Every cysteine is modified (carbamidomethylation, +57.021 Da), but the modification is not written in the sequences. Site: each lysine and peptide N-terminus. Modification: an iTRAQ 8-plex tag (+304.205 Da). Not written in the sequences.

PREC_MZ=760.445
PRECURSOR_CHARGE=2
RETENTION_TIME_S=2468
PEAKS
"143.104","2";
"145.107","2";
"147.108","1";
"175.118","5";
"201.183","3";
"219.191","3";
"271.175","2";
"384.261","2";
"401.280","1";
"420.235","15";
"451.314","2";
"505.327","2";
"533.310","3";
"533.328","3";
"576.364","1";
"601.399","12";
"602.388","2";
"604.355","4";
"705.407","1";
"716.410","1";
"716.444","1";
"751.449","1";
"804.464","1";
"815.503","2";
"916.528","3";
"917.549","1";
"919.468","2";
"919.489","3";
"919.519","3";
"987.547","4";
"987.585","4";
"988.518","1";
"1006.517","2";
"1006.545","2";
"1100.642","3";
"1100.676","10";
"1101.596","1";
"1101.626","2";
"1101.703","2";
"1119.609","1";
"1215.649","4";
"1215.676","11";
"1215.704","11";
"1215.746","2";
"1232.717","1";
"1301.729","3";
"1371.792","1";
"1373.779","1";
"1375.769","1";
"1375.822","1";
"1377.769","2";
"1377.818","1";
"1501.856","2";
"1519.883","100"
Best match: DLATVDSILLR
Assignment confidence: 99%
Mods: only the fixed ones
Elemental formula: C60[13C]7H118N17[15N]O21
Backbone bonds with an ion: 10 of 10
Peak annotations: 175.118 = y1, 401.280 = y3, 601.399 = y5, 716.444 = y6, 815.503 = y7, 987.585 = y9, 1100.676 = y10, 420.235 = b1, 533.328 = b2, 604.355 = b3, 705.407 = b4, 804.464 = b5, 919.489 = b6, 1006.545 = b7, 1119.609 = b8, 1232.717 = b9, 271.175 = y2-NH3, 384.261 = y3-NH3, 988.518 = b7-H2O, 1101.596 = b8-H2O, 505.327 = a2, 576.364 = a3, 751.449 = p-H2O(2+)

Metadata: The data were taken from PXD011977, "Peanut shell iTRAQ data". The sample derives from Arachis hypogaea. Sample details: run type: fraction series; material: shell; extract: high-pH reversed-phase peptide fraction; itraq channels: mixed treatment conditions. Digest: trypsin. Spectrometer: TripleTOF 5600.